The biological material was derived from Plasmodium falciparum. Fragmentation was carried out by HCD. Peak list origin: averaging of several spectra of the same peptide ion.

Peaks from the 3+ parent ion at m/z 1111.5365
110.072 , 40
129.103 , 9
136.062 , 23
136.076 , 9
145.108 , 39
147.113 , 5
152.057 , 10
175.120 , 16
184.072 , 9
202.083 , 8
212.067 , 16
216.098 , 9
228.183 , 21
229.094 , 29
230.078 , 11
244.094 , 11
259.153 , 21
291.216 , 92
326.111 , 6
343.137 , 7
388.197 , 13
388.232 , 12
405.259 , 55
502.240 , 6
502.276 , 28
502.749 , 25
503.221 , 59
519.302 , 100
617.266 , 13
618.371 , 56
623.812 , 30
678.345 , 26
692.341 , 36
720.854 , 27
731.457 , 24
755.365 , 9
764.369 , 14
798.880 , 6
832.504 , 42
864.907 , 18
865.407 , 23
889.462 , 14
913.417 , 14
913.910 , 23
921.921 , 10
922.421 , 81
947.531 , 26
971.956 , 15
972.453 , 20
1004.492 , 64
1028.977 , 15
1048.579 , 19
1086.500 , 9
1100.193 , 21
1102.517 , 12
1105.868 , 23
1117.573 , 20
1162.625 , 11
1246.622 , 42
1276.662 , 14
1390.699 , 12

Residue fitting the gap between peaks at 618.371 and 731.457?
Difference 113.086, in line with leucine or isoleucine (L/I) (residue mass 113.084).

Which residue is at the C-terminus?
Lysine (K).

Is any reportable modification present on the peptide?
Yes. To report: an iTRAQ 4-plex tag on the N-terminus, an iTRAQ 4-plex tag on K5 and an iTRAQ 4-plex tag on K26.

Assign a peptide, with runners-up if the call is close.
[+144.1021]-NEDNK[+144.1021]DLEHGSSNDVNNNTDTLVNNK[+144.1021]
Match confidence: high
Runners-up: none found

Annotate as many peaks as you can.
519.302 y3
291.216 y1
922.421 b14^2+
1004.492 b6
503.221 b3
618.371 y4
405.259 y2
832.504 y6
1246.622 b8
110.072 imm H
145.108 whole tag
692.341 b9^2+
623.812 b8^2+
229.094 internal-NN
502.276 y3-NH3
720.854 b10^2+
947.531 y7
502.749 b6^2+
731.457 y5
865.407 b13^2+ M+1
1105.868 precursor-NH3^3+
913.910 b14-NH3^2+
259.153 b1
972.453 b15^2+ M+1
1117.573 b7
1048.579 y8
864.907 b13^2+
1028.977 b16^2+
971.956 b15^2+
764.369 b11^2+
913.417 b14-H2O^2+
1276.662 y10
889.462 b5
388.197 b2
617.266 b4
388.232 y2-NH3
1390.699 y11
1162.625 y9
230.078 internal-DN
755.365 b11-H2O^2+
184.072 internal-SN-H2O
216.098 internal-NT
202.083 internal-SN
343.137 internal-NNN
798.880 b12-H2O^2+

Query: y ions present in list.
y1, y2, y3, y4, y5, y6, y7, y8, y9, y10 and y11.

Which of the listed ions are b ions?
b1, b2, b3, b4, b5, b6, b7, b8, b9, b10, b11, b13, b14, b15 and b16.